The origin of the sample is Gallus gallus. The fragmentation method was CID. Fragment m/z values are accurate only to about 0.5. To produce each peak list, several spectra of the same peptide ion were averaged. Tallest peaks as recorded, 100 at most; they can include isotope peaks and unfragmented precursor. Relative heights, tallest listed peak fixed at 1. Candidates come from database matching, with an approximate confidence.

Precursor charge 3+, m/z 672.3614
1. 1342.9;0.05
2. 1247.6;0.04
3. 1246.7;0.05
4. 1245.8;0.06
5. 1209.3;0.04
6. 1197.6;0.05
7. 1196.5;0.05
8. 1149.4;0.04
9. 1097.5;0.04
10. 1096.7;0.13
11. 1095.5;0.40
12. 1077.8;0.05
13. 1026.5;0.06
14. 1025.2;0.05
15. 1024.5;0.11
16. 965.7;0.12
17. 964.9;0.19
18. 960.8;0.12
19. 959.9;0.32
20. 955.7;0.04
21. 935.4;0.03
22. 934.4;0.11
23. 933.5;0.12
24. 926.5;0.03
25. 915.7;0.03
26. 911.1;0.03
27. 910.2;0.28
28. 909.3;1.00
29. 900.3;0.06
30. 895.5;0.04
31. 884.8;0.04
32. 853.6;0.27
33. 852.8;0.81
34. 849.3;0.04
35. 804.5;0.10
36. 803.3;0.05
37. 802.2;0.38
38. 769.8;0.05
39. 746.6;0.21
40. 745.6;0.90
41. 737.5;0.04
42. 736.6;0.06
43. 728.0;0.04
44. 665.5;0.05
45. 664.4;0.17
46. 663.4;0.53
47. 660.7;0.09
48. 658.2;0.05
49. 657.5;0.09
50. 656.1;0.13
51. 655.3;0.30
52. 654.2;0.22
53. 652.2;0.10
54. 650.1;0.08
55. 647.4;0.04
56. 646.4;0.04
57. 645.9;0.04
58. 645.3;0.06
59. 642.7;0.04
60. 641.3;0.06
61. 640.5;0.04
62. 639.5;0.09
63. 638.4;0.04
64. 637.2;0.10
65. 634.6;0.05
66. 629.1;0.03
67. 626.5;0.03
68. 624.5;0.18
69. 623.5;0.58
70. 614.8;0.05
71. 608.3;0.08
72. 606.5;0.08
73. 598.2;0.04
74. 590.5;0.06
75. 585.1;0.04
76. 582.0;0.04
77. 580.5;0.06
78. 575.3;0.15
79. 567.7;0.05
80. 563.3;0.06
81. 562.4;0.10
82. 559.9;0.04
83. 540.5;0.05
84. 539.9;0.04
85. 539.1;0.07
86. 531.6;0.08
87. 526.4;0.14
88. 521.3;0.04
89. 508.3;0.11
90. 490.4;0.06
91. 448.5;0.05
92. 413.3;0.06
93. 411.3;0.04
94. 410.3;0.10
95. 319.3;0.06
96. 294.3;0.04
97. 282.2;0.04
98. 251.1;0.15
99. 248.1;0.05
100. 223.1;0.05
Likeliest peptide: PTITLFPPSKEELNEATK
ID confidence: confident
Mods: none; Cleavages seen: 11 of 17; Taxon: Gallus gallus; Order taken from the database: F6-P7, P8-K10, E12-L13, N14-E15, T17-K18
Identified fragments:
248.1 → y2
319.3 → y3
413.3 → b4
508.3 → b5-H2O
526.4 → b5
562.4 → y5
623.5 → y11 2+
655.3 → b6-H2O
657.5 → y6-H2O
745.6 → y13 2+
802.2 → y14 2+
804.5 → y7
852.8 → y15 2+
909.3 → y16 2+
933.5 → y8
959.9 → y17 2+